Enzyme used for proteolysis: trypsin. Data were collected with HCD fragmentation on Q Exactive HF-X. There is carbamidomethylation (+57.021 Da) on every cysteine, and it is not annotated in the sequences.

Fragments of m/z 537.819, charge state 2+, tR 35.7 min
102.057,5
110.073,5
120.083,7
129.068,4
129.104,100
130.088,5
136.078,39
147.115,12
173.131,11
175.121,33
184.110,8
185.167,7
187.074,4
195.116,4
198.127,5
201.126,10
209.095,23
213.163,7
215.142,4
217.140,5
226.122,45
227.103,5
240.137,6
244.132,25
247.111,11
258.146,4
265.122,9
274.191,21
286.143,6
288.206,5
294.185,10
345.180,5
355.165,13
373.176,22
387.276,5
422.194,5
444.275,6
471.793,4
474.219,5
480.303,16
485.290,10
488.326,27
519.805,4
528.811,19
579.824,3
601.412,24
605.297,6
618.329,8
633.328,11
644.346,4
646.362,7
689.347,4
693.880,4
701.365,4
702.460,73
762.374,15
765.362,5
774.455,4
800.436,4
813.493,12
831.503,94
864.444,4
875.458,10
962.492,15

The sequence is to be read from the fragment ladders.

In neutral form, the 2+ precursor at m/z 537.819 has a mass of 1073.623 Da.

From a start of water plus a proton (19.018), the y ions read from the C-terminal end:
y1 175.121: +156.103 = R
y2 288.206: +113.085 = L/I
y3 387.276: +99.070 = V
y4 488.326: +101.050 = T
y5 601.412: +113.086 = L/I
y6 702.460: +101.048 = T
y7 831.503: +129.043 = E
Beyond the last y ion, up to the whole peptide (MH+): 243.13 = possibly D + K, or R + S (order not shown)

b-ion series, N-terminus onward, starting at 1.007 (a proton):
b2 244.132: +243.125 = possibly D + K, or R + S (order not shown)
b3 373.176: +129.044 = E

Result: (243.125 Da)ETLTVLR, incomplete where a mass is shown. L is written for L/I.

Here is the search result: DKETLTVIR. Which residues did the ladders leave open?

DK weighs 243.122, for the gap of 243.125.
Calculated mass 1073.608 Da; observed 1073.623 Da.

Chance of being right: 99%
Interpreted peaks: immonium E 102.057; TV-CO internal 173.131; y1 175.121; VI-CO internal 185.167; TV internal 201.126; VI internal 213.163; TL internal 215.142; b2-H2O 226.122; b2-NH3 227.103; KE-H2O internal 240.137; b2 244.132; KE internal 258.146; y2 288.206; a3 345.180; b3-H2O 355.165; b3 373.176; y3 387.276; y8-NH3²⁺ 471.793; y8²⁺ 480.303; y4 488.326; prec-H2O²⁺ 528.811; y5 601.412; y6 702.460; y7-H2O 813.493; y7 831.503